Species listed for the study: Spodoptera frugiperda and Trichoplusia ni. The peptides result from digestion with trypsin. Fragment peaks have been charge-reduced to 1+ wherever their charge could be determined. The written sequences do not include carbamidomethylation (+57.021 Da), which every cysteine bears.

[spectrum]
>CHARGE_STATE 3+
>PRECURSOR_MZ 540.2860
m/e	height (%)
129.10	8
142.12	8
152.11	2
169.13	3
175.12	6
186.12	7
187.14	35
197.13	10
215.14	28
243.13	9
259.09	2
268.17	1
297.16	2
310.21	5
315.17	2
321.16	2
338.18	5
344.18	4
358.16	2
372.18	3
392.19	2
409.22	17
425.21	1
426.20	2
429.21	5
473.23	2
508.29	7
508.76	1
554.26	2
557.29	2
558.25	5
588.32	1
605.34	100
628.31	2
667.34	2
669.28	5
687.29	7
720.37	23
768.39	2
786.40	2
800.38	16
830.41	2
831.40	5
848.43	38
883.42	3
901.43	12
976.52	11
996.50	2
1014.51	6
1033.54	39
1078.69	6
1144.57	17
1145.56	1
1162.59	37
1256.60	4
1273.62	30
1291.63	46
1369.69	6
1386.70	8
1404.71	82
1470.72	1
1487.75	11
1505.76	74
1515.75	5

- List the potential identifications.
  ITLEEGKQDPVAYR, probability 0.99

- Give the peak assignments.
  175.12 → y1
338.18 → y2
409.22 → y3
508.29 → y4
605.34 → y5
720.37 → y6
848.43 → y7
976.52 → y8
1033.54 → y9
1162.59 → y10
1291.63 → y11
1404.71 → y12
1505.76 → y13
215.14 → b2
1014.51 → b9
321.16 → y2-NH3
392.19 → y3-NH3
588.32 → y5-NH3
830.41 → y7-H2O
831.40 → y7-NH3
508.76 → y9-NH3 2+
1144.57 → y10-H2O
1145.56 → y10-NH3
1273.62 → y11-H2O
1386.70 → y12-H2O
1487.75 → y13-H2O
197.13 → b2-H2O
310.21 → b3-H2O
996.50 → b9-H2O
187.14 → a2
186.12 → int(GK)
243.13 → int(LE)
259.09 → int(EE)
268.17 → int(PVA)
297.16 → int(EGK-H2O)
315.17 → int(EGK)
344.18 → int(TLE)
372.18 → int(LEE)
429.21 → int(GKQD)
473.23 → int(TLEE)

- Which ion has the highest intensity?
  The ion at m/z 605.34 is y5, corresponding to the last 5 residues (PVAYR), charge 1+.

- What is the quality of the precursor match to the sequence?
  The calculated value is m/z 540.2860, and the resulting error is 0.0 ppm.

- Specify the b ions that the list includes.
  b2 and b9.